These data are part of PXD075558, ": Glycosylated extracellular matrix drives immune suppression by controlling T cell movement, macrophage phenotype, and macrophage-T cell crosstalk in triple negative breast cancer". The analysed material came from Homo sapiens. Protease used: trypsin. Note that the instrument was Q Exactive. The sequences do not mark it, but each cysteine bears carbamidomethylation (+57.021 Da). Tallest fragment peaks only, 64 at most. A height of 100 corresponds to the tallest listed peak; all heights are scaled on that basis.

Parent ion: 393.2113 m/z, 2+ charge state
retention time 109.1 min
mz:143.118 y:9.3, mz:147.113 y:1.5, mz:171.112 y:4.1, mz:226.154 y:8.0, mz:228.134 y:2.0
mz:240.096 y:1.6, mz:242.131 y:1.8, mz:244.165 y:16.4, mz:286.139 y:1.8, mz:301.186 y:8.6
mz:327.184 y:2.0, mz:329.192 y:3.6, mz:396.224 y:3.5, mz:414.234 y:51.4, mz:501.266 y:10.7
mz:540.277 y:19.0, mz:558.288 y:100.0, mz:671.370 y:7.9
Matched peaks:
147.113 → y1 +K
244.165 → y2 +P
301.186 → y3 +G
414.234 → y4 +P[Oxidation]
501.266 → y5 +S
558.288 → y6 +G
671.370 → y7 +L
228.134 → b3 +GGL
226.154 → y2-H2O
396.224 → y4-H2O
242.131 → y5-H2O^2
540.277 → y6-H2O
327.184 → y7-H2O^2
143.118 → int GL-CO
171.112 → int GL
Proposed peptide: GGLGSP[Oxidation]GPK
P(correct): 90%
Alternatives: none close
PTMs: oxidation on P6; Chemical formula: C33H56N10O12; Theoretical neutral mass: 784.4079 Da; Error: +0.2 ppm; Intensity explained: 97%; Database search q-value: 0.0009; From protein: Collagen alpha-1(III) chain (COL3A1, P02461); Residues: 732-740; Neutral mass: 784.408 Da